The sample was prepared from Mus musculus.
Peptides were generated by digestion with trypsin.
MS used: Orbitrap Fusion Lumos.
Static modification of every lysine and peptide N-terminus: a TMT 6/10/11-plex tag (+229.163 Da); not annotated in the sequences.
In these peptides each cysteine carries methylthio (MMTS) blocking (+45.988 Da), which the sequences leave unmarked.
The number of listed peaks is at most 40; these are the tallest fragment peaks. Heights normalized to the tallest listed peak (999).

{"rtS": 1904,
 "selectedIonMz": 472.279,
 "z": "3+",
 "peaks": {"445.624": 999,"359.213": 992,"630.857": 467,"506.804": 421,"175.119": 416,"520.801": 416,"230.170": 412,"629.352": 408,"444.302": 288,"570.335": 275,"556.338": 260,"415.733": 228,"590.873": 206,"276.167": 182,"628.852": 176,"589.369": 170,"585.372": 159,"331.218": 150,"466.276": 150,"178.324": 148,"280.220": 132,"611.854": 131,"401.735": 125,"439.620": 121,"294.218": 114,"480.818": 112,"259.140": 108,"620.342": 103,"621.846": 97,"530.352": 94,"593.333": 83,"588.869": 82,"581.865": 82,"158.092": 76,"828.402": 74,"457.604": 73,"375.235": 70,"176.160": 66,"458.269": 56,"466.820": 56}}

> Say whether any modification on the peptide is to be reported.
Yes. Present: phosphorylation on Y2.

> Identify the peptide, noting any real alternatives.
KY[Phospho]PLVTR
Conf.: confident
Competing matches: nothing close

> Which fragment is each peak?
y1 = 175.119, y2 = 276.167, y3 = 375.235, y5 = 585.372, y6 = 828.402, b1²⁺ = 294.218, b2²⁺ = 415.733, b4²⁺ = 520.801, b5²⁺ = 570.335, y1-NH3 = 158.092, y2-NH3 = 259.140, b6-H2O²⁺ = 611.854, parent-H3PO4³⁺ = 439.620, parent-H2O³⁺ = 466.276, intact tag = 230.170

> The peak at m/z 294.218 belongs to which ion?
m/z: 294.218 | Ion: b1²⁺ | Description: the first residue (K), charge 2+

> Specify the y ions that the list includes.
y1, y2, y3, y5 and y6.